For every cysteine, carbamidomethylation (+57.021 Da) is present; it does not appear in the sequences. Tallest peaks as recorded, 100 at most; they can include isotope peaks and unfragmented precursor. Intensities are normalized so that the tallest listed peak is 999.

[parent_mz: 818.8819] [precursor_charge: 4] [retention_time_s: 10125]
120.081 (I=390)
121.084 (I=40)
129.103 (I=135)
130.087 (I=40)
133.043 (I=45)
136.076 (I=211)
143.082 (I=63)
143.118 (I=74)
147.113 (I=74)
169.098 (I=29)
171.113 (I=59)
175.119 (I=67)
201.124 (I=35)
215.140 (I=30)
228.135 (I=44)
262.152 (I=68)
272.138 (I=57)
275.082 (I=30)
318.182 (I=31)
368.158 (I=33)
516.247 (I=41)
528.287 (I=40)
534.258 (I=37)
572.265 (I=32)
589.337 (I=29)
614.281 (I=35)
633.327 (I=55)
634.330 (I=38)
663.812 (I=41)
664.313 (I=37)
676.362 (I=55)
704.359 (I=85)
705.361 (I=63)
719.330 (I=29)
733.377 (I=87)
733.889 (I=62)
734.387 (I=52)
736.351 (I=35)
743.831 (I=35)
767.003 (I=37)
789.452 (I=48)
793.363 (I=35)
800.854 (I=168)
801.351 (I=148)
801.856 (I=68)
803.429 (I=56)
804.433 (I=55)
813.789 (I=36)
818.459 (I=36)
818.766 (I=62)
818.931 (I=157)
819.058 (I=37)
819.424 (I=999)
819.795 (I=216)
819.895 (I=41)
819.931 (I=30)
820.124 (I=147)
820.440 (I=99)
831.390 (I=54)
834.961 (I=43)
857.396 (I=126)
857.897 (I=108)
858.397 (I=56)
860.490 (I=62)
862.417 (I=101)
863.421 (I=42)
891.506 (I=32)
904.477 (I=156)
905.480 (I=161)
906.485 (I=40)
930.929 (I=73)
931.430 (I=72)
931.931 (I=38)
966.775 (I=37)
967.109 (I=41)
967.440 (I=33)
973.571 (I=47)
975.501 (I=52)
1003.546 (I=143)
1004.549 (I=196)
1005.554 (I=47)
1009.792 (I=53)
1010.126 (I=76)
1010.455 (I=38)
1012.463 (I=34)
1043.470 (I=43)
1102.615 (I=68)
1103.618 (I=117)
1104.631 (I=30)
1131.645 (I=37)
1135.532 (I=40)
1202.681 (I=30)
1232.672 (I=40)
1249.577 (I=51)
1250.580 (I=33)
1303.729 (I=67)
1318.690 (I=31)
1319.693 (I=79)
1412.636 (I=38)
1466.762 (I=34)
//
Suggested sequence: RN[Deamidated]GFFAHPDPSVCNIFYNCIEGEATEVK
Est. probability: 98%
Chemical formula: C144H210N38O46S2; Theoretical neutral mass: 3271.4703 Da; Mass error: +8.6 ppm; Bond coverage: 15 of 27; Protein: Chitin-binding type-2 domain-containing protein (101739926, A0A8R2AIH9); Species: Bombyx mori
Peak annotations: 147.113: y1, 733.377: y7, 862.417: y8, 975.501: y9, 1135.532: y10, 1249.577: y11, 1412.636: y12, 272.138: b2, 831.390: b7, 1043.470: b9, 614.281: b11^2, 663.812: b12^2, 743.831: b13^2, 800.854: b14^2, 857.396: b15^2, 930.929: b16^2, 1012.463: b17^2, 129.103: y1-H2O, 130.087: y1-NH3, 120.081: imm F, 133.043: imm C(cam), 136.076: imm Y, 121.084: imm F 13C, 664.313: b12^2 13C, 734.387: y7 13C, 801.351: b14^2 13C, 801.856: b14^2 13C2, 857.897: b15^2 13C, 858.397: b15^2 13C2, 863.421: y8 13C, 931.430: b16^2 13C, 931.931: b16^2 13C2, 1250.580: y11 13C

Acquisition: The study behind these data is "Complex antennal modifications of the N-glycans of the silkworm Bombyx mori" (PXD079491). The sample was taken from Bombyx mori. Conditions of this sample: extract: HILIC glycopeptide enrichment, trypsin in-solution digest. Proteins were subjected to digestion with trypsin. Note that the data were acquired on Q Exactive HF with HCD fragmentation.